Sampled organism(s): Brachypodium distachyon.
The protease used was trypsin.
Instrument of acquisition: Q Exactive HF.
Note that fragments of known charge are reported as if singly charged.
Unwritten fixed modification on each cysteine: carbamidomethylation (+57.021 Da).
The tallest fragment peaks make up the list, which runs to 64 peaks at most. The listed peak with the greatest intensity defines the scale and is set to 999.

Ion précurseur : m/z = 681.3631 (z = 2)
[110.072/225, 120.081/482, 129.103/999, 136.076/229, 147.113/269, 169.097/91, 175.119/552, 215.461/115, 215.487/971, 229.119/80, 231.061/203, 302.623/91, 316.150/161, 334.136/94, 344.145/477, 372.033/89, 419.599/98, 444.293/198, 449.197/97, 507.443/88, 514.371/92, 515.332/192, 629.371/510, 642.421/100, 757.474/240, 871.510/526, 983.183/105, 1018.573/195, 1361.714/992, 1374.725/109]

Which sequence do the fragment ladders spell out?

At charge 2+, a precursor m/z of 681.3631 gives a neutral mass of 1360.712 Da.

y fragments, read from the C-terminus, starting with one water and one proton (19.018):
y1 175.119: +156.101 = R
y? 444.293: +269.174 = tentatively L/I + R, order unknown
y? 515.332: +71.039 = A
y? 629.371: +114.039 = N
y? 757.474: +128.103 = K
y? 871.510: +114.036 = N
y? 1018.573: +147.063 = F
Mass difference, last y ion to MH+: 343.15 = an unread stretch

For the b series, read from the N-terminus and start from a proton (1.007):
b2 231.061: +230.054 = perhaps D + D
b3 344.145: +113.084 = L/I

That gives {230.054}LFNKNA{269.174}R; these steps do not settle the rest. Leu and Ile weigh the same, so both are written L.

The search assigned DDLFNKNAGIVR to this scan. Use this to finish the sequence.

The gap of 230.054 is DD, calculated 230.054.
The gap of 269.174 is GIV, calculated 269.174.
Peptide mass: 1360.710 Da (calculated).

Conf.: 99%
Matched peaks:
120.081,imm. F
175.119,y1+
229.119,internal-DL
231.061,b2+
316.150,a3+
344.145,b3+
444.293,y4+
515.332,y5+
629.371,y6+
757.474,y7+
871.510,y8+
1018.573,y9+
1361.714,precursor+